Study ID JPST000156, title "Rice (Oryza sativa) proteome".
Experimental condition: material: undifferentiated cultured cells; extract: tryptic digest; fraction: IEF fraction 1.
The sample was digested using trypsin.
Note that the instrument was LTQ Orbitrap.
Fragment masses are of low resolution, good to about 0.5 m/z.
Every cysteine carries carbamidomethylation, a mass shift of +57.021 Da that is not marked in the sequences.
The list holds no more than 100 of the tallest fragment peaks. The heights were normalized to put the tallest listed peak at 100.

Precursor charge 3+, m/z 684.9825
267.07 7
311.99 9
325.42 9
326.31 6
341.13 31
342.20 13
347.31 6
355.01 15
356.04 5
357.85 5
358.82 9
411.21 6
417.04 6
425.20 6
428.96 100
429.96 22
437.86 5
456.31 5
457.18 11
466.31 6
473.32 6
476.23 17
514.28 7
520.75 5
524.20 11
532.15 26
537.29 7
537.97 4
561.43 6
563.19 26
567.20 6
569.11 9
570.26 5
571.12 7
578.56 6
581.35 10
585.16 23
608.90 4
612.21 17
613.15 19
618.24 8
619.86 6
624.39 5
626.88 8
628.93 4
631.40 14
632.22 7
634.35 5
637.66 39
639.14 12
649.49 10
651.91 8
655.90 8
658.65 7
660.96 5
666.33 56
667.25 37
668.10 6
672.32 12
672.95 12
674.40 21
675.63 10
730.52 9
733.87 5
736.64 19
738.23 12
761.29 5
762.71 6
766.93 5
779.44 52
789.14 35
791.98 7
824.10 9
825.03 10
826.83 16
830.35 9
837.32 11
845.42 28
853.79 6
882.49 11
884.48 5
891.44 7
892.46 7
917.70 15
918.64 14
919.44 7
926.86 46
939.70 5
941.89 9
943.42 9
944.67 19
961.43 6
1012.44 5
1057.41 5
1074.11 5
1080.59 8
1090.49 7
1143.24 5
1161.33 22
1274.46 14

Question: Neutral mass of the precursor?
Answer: Take the m/z, subtract 1.00728, multiply what remains by 3, and you get 2051.926 Da.

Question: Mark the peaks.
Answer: 476.23 y_4; 563.19 y_5; 581.35 b_11(2+); 637.66 b_12(2+); 672.32 b_13-H2O(2+); 733.87 y_13(2+); 761.29 y_7-H2O; 779.44 y_7; 789.14 b_15(2+); 826.83 y_15(2+); 882.49 y_16-H2O(2+); 891.44 y_16(2+); 926.86 y_17(2+); 943.42 b_9; 1090.49 b_10; 1161.33 b_11; 1274.46 b_12

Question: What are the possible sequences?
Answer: SLAEGEQVEFAISESEDGR, confident, 99%

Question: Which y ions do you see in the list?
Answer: y4, y5, y7, y13, y15, y16 and y17.

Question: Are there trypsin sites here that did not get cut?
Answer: There are none.